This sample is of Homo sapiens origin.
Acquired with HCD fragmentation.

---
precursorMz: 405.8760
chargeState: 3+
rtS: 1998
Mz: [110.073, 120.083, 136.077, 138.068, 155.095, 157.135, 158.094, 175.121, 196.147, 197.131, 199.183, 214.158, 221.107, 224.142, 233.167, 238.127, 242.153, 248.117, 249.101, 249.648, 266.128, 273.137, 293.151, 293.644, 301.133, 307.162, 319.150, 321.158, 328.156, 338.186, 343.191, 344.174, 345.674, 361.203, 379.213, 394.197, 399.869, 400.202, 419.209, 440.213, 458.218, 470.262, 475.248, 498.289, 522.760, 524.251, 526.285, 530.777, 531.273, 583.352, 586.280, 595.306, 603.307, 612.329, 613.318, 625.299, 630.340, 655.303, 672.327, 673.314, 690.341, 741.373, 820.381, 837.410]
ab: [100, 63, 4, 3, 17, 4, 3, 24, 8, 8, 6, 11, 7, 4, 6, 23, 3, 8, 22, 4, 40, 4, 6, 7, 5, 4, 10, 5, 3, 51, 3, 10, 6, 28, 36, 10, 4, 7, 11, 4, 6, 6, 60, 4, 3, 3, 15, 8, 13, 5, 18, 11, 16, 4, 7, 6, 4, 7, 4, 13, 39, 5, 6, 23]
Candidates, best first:
- HQLFSQHYR | near certain
Chemical formula: C55H78N18O14 | Monoisotopic mass: 1214.5945 Da | Error: +9.6 ppm | Cleavages seen: 7 of 8 | Organism: Homo sapiens
Peak identities: 175.121 y1 | 338.186 y2 | 475.248 y3 | 238.127 y3++ | 603.307 y4 | 690.341 y5 | 345.674 y5++ | 837.410 y6 | 419.209 y6++ | 266.128 b2 | 379.213 b3 | 526.285 b4 | 613.318 b5 | 307.162 b5++ | 741.373 b6 | 158.094 y1-NH3 | 321.158 y2-NH3 | 458.218 y3-NH3 | 586.280 y4-NH3 | 293.644 y4-NH3++ | 672.327 y5-H2O | 673.314 y5-NH3 | 820.381 y6-NH3 | 530.777 y8-H2O++ | 531.273 y8-NH3++ | 248.117 b2-H2O | 249.101 b2-NH3 | 361.203 b3-H2O | 595.306 b5-H2O | 498.289 a4 | 399.869 precursor-H2O+++ | 400.202 precursor-NH3+++ | 214.158 QL-CO internal | 242.153 QL internal | 273.137 HY-CO internal | 301.133 HY internal | 110.073 immonium H | 120.083 immonium F | 136.077 immonium Y